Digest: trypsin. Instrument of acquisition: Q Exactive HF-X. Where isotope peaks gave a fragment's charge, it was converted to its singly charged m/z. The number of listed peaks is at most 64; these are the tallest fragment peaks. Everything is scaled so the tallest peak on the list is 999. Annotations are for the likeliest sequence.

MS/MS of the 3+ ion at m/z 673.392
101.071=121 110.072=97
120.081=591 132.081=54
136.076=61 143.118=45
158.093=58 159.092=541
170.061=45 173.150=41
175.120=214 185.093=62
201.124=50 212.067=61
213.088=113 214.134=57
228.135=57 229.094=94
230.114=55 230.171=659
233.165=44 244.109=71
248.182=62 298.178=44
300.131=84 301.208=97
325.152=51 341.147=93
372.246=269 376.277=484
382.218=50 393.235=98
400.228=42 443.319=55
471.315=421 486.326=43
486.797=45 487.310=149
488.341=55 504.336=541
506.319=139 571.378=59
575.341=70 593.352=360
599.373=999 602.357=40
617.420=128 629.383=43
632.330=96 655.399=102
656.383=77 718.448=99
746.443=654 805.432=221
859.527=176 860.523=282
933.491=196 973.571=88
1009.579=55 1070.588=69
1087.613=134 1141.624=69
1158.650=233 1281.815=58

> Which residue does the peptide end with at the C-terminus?
Residue: lysine (K).

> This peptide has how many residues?
14 residues.

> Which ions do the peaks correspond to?
- 376.28: y1
- 504.34: y2
- 617.42: y3
- 860.52: y5
- 301.21: b1
- 372.25: b2
- 471.32: b3
- 599.37: b4
- 746.44: b5
- 859.53: b6
- 973.57: b7
- 1087.61: b8
- 1158.65: b9
- 486.33: y2-H2O
- 487.31: y2-NH3
- 1070.59: b8-NH3
- 1141.62: b9-NH3
- 443.32: a3
- 571.38: a4
- 718.45: a5
- 228.14: int VQ
- 229.09: int NN
- 244.11: int WG
- 300.13: int NNA
- 101.07: Imm-Q
- 120.08: Imm-F
- 159.09: Imm-W
- 230.17: cleaved tag

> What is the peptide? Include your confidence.
(tmt)-AAVQFLNNAWGIQK(tmt)
Confidence: 99%

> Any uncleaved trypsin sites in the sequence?
None were missed.

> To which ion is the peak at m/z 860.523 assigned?
The peak at m/z 860.523 comes from y5, that is, the last 5 residues (WGIQK), charge 1+.

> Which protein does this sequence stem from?
U3 small nucleolar RNA-associated protein NOL7 (NOL7, Q9UMY1), residues 224 to 237.

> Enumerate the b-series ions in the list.
b1, b2, b3, b4, b5, b6, b7, b8 and b9.